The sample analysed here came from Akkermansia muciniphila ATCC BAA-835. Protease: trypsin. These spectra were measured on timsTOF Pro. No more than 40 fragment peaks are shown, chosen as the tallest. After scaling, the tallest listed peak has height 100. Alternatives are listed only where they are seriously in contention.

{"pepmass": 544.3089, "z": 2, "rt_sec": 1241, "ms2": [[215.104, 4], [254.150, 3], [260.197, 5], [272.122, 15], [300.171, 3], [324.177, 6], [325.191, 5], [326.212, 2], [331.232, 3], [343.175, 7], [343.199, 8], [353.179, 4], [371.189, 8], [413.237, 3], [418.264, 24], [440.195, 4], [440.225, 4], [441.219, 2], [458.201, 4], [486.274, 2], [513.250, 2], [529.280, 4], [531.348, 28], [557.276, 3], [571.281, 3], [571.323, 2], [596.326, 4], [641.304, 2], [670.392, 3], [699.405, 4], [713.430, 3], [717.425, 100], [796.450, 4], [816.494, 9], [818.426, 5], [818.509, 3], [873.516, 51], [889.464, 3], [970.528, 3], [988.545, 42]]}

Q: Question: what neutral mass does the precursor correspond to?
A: Mass (neutral) 1086.603 Da, computed as (m/z − 1.00728) × 2.

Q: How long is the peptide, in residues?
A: A total of 10 residues.

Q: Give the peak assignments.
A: b2 215.10, y2 260.20, b3 272.12, WL internal 300.17, y3 331.23, GVW internal 343.18, b4-H2O 353.18, b4 371.19, y4 418.26, DGVW internal 458.20, y5 531.35, b5 557.28, y6 717.43, y7 816.49, y8 873.52, y9-H2O 970.53, y9 988.55

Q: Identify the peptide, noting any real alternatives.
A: VDGVWLSALK
Confidence: 99%

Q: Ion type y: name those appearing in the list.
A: y2, y3, y4, y5, y6, y7, y8 and y9.

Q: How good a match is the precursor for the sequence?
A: Theoretical m/z 544.3109; mass error -3.8 ppm.

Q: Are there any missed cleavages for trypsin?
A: No.

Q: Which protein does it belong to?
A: UvrABC system protein A (Amuc_2176, B2UPV5), residues 243 to 252.